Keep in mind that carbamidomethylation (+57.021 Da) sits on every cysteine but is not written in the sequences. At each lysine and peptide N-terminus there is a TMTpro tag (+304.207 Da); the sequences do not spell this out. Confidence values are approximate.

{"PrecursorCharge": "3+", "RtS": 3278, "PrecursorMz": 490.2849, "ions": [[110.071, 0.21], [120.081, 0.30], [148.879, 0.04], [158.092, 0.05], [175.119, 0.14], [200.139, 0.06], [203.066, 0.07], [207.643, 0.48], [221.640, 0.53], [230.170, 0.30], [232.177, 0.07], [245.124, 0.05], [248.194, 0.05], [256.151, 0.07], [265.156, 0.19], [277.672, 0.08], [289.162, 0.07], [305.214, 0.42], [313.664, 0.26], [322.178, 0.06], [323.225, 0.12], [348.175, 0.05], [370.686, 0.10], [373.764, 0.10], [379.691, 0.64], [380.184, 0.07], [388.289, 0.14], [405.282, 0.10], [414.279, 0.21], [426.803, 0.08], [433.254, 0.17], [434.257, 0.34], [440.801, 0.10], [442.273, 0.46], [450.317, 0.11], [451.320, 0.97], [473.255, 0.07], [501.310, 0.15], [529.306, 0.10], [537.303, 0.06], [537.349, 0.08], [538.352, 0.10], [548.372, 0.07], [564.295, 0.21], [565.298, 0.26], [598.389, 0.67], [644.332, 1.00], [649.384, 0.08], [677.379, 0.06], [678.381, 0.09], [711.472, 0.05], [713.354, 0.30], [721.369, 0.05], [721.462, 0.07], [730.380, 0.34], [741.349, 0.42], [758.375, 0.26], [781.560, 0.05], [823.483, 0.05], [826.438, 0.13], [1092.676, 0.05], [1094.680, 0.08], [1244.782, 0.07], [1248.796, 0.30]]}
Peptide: HSDNLFK 99%
Mods: only the fixed ones
Formula: C54[13C]14H107N13[15N]4O18
Calculated monoisotopic mass: 1467.8331 Da
Bond coverage: 6 of 6
Source protein: Syndecan-2 (Sdc2, P43407)
Position in protein: 136-142
Order taken from the database: none
Annotated peaks: 110.071 = imm H, 120.081 = imm F, 203.066 = internal SD, 221.640 = b1²⁺, 256.151 = b2-H2O²⁺, 265.156 = b2²⁺, 305.214 = cleaved tag, 313.664 = b3-H2O²⁺, 370.686 = b4-H2O²⁺, 379.691 = b4²⁺, 414.279 = a1, 442.273 = b1, 451.320 = y1, 501.310 = a2, 529.306 = b2, 598.389 = y2, 644.332 = b3, 711.472 = y3, 730.380 = a4, 741.349 = b4-NH3, 758.375 = b4

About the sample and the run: The sample derives from Mus musculus. Conditions of this sample: material: chondrocytes; extract: total protein (unenriched); fraction: 07. Protein digestion was performed with trypsin. MS instrument: Orbitrap Fusion Lumos.